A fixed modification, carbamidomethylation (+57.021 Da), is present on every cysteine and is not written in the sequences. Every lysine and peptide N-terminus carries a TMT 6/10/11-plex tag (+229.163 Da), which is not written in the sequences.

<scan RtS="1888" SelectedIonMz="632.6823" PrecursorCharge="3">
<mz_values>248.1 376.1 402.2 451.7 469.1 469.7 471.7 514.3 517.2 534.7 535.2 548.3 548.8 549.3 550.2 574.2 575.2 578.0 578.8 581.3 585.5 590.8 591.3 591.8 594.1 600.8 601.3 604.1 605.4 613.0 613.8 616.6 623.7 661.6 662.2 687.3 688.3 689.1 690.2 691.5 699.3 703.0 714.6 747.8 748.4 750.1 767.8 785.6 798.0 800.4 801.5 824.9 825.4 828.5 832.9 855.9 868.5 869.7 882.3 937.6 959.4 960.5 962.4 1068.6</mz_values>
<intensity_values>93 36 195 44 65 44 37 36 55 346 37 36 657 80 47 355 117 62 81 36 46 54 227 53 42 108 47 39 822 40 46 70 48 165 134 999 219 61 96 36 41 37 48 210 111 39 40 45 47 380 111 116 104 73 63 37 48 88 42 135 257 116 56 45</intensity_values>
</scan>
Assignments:
- y(4), 402.2
- y(5) +D, 517.2
- y(6) +G, 574.2
- y(7) +I, 687.3
- y(8) +I, 800.4
- y(9)^2+ +H, 469.1
- y(10)^2+ +M, 534.7
- b(3) +ANV, 514.3
- b(4) +S, 601.3
- b(6) +QV, 828.5
- b(7) +M, 959.4
- b(8)^2+ +H, 548.8
- b(9)^2+ +I, 605.4
- b(10)^2+ +I, 661.6
- b(11)^2+ +G, 690.2
- b(12)^2+ +D, 747.8
- b(14)^2+ +VA, 832.9
- y(6) M+1, 575.2
- y(7) M+1, 688.3
- y(8) M+1, 801.5
- b(7) M+1, 960.5
Proposed peptides:
- ANVSQVMHIIGDVAGR [firm]
Mods: only the fixed ones
Molecular formula: C78[13C]4H139N24[15N]O24S
Calculated mass: 1895.0250 Da
Precursor mass error: +0.0 ppm
Bonds covered: 10 of 15
Protein: Ribose-phosphate pyrophosphokinase (prs, P0A719)
Protein's organism: Escherichia coli
Observed mass: 1895.025 Da
Stretches of unproven order: A1-V3, Q5-V6, V13-A14, G15-R16

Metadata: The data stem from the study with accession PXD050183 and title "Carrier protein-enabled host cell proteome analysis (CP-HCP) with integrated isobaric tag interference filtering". The sample is from Escherichia coli. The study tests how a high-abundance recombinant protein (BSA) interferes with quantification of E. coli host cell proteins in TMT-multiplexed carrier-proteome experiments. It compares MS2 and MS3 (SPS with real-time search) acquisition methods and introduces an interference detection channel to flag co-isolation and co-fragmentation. enzyme=trypsin. Instrument: Orbitrap Fusion, CID. The fragment scans are low resolution (about ±0.5 m/z).